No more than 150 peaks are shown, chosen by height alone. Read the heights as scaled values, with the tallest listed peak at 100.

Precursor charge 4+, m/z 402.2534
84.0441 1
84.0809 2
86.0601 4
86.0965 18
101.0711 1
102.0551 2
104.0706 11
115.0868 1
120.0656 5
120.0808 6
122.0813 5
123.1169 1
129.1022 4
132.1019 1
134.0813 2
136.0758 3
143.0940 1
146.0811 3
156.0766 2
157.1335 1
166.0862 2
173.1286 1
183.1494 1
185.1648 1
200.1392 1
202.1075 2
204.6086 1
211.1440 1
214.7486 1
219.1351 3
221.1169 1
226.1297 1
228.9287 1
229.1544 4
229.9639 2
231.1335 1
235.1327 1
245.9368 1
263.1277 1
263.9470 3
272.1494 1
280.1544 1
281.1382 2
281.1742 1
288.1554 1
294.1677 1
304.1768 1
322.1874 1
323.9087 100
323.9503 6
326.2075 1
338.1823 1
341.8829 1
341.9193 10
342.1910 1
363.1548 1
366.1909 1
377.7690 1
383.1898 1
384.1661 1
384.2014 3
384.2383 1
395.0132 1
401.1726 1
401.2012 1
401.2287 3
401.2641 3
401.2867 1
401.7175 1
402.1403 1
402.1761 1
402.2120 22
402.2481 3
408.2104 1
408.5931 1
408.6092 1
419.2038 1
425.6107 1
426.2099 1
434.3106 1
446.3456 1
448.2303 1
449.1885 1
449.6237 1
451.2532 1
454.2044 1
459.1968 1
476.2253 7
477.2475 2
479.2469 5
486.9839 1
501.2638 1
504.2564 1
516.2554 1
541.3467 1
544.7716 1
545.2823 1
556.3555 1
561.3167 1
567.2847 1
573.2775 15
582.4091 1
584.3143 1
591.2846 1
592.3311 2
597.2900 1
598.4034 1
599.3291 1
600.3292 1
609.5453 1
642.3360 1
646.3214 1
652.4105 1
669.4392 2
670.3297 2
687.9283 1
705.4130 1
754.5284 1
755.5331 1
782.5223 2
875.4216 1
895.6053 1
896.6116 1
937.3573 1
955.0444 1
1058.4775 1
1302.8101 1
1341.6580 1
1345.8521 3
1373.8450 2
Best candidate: RHNALLSKRLLALT [0.90]
Chemical formula: C71H128N24O18
Backbone bonds with an ion: 8 of 13
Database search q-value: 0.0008
From protein: Transmembrane protein 192 (TMEM192, Q8IY95)
What each peak is: 84.0809 = Imm-K-NH3, 86.0965 = Imm-L/I, 102.0551 = y1-H2O, 120.0656 = y1, 204.6086 = b3++, 288.1554 = b5-NH3++, 294.1677 = b2, 408.2104 = b3, 451.2532 = a4, 479.2469 = b4, 592.3311 = b5, 705.4130 = b6, 1302.8101 = b11, 1345.8521 = a12, 1373.8450 = b12

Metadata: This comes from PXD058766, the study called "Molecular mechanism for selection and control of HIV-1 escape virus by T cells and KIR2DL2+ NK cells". Organisms in this study: Homo sapiens and Human immunodeficiency virus 1. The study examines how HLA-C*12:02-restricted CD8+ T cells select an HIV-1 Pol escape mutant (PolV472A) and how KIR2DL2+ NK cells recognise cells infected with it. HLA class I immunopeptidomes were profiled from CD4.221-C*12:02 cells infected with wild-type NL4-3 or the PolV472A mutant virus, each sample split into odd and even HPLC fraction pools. Recorded for this sample: strain: CD4.221-C*12:02; material: B lymphoblastoid cells; treatment: HIV-1 NL4-3 PolV472A infection; genotype: virus Pol V472A mutant; time: 3 days post infection; extract: HLA class I peptides (W6/32 immunoprecipitation); fraction: odd fraction pool. Proteolytic digestion was not part of the sample preparation. Tandem mass spectra were obtained on Q Exactive HF.